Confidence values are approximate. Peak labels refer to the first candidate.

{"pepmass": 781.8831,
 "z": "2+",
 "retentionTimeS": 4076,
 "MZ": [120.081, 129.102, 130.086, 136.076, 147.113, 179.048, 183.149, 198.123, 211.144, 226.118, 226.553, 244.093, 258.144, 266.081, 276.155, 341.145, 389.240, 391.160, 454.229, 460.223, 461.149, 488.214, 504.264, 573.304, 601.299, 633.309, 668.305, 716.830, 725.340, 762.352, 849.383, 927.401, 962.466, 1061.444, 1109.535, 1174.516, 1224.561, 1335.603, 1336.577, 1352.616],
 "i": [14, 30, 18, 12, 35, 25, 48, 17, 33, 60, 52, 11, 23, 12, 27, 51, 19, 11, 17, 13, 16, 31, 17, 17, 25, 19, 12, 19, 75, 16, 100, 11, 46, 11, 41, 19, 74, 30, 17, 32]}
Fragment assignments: 120.08 (immonium F), 129.10 (y1-H2O), 130.09 (y1-NH3), 147.11 (y1), 183.15 (a2), 198.12 (int PQ-CO), 211.14 (b2), 226.12 (int PQ), 244.09 (int QD), 258.14 (y2-H2O), 276.16 (y2), 341.15 (int PQD), 389.24 (y3), 391.16 (int QDF), 454.23 (b4), 461.15 (int SEED), 488.21 (int PQDF), 504.26 (y4), 573.30 (a5), 601.30 (b5), 633.31 (y5), 668.31 (y11-NH3++), 716.83 (y12-NH3++), 725.34 (y12++), 762.35 (y6), 849.38 (y7), 962.47 (y8), 1109.54 (y9), 1174.52 (b10), 1224.56 (y10), 1335.60 (y11-NH3), 1352.62 (y11)
Ranked matches:
#1 LPQDFISEEDIEK [0.99]
Modified residues: none
Formula: C69H107N15O26
Theoretical neutral mass: 1561.7512 Da
Share of listed intensity explained: 87%
Backbone bonds with an ion: 12 of 12
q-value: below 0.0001
From protein: Beta-glucosidase-like glycosyl hydrolase (Ferpe_0440, H9UAN7)
Residues: 428-440
Taxon: Fervidobacterium pennivorans
Order not shown by the fragments: none

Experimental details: This one is from Fervidobacterium pennivorans DSM 9078. Proteins were cut into peptides with trypsin. Acquired on Orbitrap Exploris 480.